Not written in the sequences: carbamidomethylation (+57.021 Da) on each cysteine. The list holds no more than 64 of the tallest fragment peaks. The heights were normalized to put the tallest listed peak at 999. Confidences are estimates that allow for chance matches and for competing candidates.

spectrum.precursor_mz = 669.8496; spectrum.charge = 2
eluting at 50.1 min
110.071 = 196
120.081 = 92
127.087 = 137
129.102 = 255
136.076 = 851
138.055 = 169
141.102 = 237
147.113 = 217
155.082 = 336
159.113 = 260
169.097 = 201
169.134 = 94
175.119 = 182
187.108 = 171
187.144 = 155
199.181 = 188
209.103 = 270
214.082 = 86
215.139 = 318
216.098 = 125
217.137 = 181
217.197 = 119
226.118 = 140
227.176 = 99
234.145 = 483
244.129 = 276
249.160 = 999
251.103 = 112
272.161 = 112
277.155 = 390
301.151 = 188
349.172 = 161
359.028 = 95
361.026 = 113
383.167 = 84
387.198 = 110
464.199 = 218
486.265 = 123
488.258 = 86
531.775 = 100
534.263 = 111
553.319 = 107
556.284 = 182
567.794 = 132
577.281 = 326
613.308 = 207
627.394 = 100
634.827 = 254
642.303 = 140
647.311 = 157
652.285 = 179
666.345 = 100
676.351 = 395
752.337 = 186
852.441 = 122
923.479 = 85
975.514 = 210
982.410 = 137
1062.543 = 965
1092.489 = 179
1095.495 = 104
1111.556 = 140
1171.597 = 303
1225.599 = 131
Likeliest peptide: IYSGK(+114.04)VLDDSK
Match probability: 99%
Chemical formula: C58H95N15O21; Intensity explained: 46%; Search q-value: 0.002; Species: Phaffia rhodozyma; Measured neutral mass: 1337.685 Da; Cleavage: one end was not made by the enzyme
Ions assigned: {"129.10": "y1-H2O", "136.08": "imm. Y", "147.11": "y1", "234.15": "y2", "249.16": "a2", "251.10": "int. YS", "277.16": "b2", "349.17": "y3", "387.20": "int. SGK(+114.04)", "464.20": "y4", "486.27": "int. SGK(+114.04)V", "488.26": "y8 2+", "531.78": "y9 2+", "577.28": "y5", "613.31": "y10 2+", "676.35": "y6", "975.51": "y8", "1062.54": "y9", "1225.60": "y10"}

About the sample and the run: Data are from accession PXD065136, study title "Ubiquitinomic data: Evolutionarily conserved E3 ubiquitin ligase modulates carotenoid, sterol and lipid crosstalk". The analysed material came from Phaffia rhodozyma. Sample conditions: strain: CBS 6938; genotype: wild type; material: cells; time: 12 h culture; extract: K-ε-GG ubiquitin remnant peptide enrichment. The digestion used trypsin. For these measurements the instrument was Q Exactive HF-X and fragmentation was done by HCD.